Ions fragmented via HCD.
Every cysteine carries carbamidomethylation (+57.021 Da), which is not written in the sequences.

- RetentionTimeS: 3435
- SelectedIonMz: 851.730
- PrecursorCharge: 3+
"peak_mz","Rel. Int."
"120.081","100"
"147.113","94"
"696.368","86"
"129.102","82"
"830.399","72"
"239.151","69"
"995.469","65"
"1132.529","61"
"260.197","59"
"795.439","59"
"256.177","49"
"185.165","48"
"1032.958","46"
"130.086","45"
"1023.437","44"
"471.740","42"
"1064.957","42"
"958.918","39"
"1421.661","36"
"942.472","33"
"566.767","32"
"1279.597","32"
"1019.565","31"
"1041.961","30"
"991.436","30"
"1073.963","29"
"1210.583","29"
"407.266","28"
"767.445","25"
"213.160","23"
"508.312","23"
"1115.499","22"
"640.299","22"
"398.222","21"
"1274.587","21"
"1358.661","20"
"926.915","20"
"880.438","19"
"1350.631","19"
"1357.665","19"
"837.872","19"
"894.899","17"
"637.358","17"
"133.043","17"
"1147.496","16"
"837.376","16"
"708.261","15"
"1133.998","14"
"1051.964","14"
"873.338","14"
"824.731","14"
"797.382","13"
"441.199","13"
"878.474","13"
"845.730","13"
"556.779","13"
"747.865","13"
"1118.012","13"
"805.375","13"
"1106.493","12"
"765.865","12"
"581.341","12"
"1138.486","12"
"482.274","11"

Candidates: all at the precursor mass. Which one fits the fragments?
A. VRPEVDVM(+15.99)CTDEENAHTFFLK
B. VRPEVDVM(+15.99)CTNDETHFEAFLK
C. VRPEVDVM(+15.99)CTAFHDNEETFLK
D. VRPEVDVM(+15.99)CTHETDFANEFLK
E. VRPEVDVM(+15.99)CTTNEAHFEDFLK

Choose C, VRPEVDVM(+15.99)CTAFHDNEETFLK.

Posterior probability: 0.99
Matched peaks: [(147.113, "y1"), (260.197, "y2"), (407.266, "y3"), (508.312, "y4"), (637.358, "y5"), (880.438, "y7"), (995.469, "y8"), (1132.529, "y9"), (566.767, "y9++"), (1279.597, "y10"), (640.299, "y10++"), (1350.631, "y11"), (256.177, "b2"), (482.274, "b4"), (581.341, "b5"), (696.368, "b6"), (795.439, "b7"), (398.222, "b7++"), (942.472, "b8"), (471.740, "b8++"), (1274.587, "b11"), (1421.661, "b12"), (837.376, "b14++"), (958.918, "b16++"), (1023.437, "b17++"), (1073.963, "b18++"), (1147.496, "b19++"), (129.102, "y1-H2O"), (130.086, "y1-NH3"), (1115.499, "y9-NH3"), (239.151, "b2-NH3"), (120.081, "b2-NH3++"), (878.474, "b8-CH4SO"), (1210.583, "b11-CH4SO"), (1357.665, "b12-CH4SO"), (1064.957, "b18-H2O++"), (1138.486, "b19-H2O++"), (767.445, "a7"), (830.399, "precursor-CH4SO+++"), (845.730, "precursor-H2O+++"), (441.199, "internal PEVD"), (133.043, "Imm-C(cam)"), (837.872, "b14++ iso1"), (1358.661, "b12-CH4SO iso1")]